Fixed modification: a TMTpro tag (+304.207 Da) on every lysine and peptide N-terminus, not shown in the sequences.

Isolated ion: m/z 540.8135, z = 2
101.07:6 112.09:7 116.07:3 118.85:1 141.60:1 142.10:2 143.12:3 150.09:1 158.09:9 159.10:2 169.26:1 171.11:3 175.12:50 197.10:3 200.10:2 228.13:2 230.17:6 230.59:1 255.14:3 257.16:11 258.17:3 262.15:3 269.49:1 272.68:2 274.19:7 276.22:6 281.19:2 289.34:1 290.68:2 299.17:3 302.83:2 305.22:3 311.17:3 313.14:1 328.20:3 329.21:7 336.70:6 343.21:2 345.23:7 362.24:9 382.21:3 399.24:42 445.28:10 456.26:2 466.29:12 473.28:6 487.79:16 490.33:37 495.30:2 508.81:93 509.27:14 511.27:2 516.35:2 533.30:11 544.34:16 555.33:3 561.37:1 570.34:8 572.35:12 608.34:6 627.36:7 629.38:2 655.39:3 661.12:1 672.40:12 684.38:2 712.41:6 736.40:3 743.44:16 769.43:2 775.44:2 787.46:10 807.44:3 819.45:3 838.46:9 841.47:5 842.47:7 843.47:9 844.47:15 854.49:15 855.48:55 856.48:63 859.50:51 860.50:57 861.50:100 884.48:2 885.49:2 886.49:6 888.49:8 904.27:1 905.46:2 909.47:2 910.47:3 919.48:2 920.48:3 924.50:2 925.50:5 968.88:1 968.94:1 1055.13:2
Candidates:
1. GM[Oxidation]VQAVR (confident)
Error: +3.9 ppm
Organism: Mus musculus
Residues the ladder does not order: none
Marked peaks: 101.07 Imm-Q; 112.09 Imm-R-17; 158.09 y1-17; 175.12 y1; 257.16 y2-17; 274.19 y2; 305.22 cleaved tag; 328.20 y3-17; 345.23 y3; 362.24 b1; 445.28 b2-64; 456.26 y4-17; 473.28 y4; 508.81 precursor-64^2; 509.27 b2; 544.34 b3-64; 555.33 y5-17; 572.35 y5; 608.34 b3; 655.39 y6-64; 672.40 b4-64; 736.40 b4; 743.44 b5-64; 807.44 b5; 888.49 b6-18

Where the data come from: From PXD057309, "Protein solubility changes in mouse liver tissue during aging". Source organism: Mus musculus. Conditions of this sample: run type: fraction series; material: liver; fraction: 22. Protease for the digest: trypsin. How were the spectra acquired? On Orbitrap Exploris 480, using HCD.